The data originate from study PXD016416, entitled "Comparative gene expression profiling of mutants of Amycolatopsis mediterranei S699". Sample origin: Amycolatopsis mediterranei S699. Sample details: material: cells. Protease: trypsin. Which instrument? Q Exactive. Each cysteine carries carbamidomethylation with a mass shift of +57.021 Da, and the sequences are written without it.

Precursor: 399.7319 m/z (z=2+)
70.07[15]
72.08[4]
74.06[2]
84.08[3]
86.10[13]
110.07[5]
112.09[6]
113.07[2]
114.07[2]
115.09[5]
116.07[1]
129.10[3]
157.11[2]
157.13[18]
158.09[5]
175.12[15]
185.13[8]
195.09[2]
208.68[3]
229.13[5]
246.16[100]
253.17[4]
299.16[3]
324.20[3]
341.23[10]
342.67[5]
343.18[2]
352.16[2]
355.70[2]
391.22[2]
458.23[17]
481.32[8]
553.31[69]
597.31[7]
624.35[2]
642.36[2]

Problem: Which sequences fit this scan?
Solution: ALRPDAR, 95%

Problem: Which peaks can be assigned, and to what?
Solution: 70.07 (P immonium); 86.10 (L/I immonium); 112.09 (R-17 immonium); 157.11 (y1-18); 157.13 (a2); 158.09 (y1-17); 175.12 (y1); 185.13 (b2); 229.13 (y2-17); 246.16 (y2); 299.16 (y5-17^2+); 324.20 (b3-17); 341.23 (b3); 355.70 (y6-17^2+); 391.22 (precursor-17^2+); 458.23 (y4); 553.31 (b5); 597.31 (y5-17); 624.35 (b6)

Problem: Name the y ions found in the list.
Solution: y1, y2 and y4.

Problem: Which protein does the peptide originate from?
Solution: Peptidase M16 (RAM_05840, A0A9R0U6M0), residues 409 to 415.